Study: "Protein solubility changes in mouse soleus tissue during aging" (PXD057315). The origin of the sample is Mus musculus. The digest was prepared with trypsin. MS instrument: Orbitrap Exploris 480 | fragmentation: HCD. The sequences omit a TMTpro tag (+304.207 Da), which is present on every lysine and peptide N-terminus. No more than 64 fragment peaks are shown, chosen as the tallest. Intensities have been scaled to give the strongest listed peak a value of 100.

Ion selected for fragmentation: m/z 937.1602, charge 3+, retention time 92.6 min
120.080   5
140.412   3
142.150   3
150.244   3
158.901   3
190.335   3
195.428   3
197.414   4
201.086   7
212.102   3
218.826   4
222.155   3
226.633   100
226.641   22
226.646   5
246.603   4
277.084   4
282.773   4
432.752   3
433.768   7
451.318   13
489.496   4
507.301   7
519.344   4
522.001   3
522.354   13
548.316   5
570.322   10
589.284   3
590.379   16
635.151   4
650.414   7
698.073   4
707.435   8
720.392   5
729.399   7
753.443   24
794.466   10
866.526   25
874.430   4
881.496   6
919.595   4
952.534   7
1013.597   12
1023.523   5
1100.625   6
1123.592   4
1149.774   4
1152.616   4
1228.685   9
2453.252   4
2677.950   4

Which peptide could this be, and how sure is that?
TLAYLFSGAQTAEAEASSGGAAK [confident]

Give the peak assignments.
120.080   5 [imm(F)]
140.412   3 [n/a]
142.150   3 [n/a]
150.244   3 [n/a]
158.901   3 [n/a]
190.335   3 [n/a]
195.428   3 [n/a]
197.414   4 [n/a]
201.086   7 [n/a]
212.102   3 [n/a]
218.826   4 [n/a]
222.155   3 [n/a]
226.633   100 [n/a]
226.641   22 [n/a]
226.646   5 [n/a]
246.603   4 [n/a]
277.084   4 [n/a]
282.773   4 [n/a]
432.752   3 [n/a]
433.768   7 [n/a]
451.318   13 [y1]
489.496   4 [n/a]
507.301   7 [n/a]
519.344   4 [b2]
522.001   3 [n/a]
522.354   13 [y2]
548.316   5 [n/a]
570.322   10 [n/a]
589.284   3 [n/a]
590.379   16 [b3]
635.151   4 [n/a]
650.414   7 [y4]
698.073   4 [n/a]
707.435   8 [y5]
720.392   5 [n/a]
729.399   7 [n/a]
753.443   24 [b4]
794.466   10 [y6]
866.526   25 [b5]
874.430   4 [n/a]
881.496   6 [y7]
919.595   4 [n/a]
952.534   7 [y8]
1013.597   12 [b6]
1023.523   5 [n/a]
1100.625   6 [b7]
1123.592   4 [n/a]
1149.774   4 [n/a]
1152.616   4 [y10]
1228.685   9 [b9]
2453.252   4 [n/a]
2677.950   4 [n/a]

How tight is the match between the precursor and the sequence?
That is an error of -7.2 ppm, since the calculated m/z is 937.1670.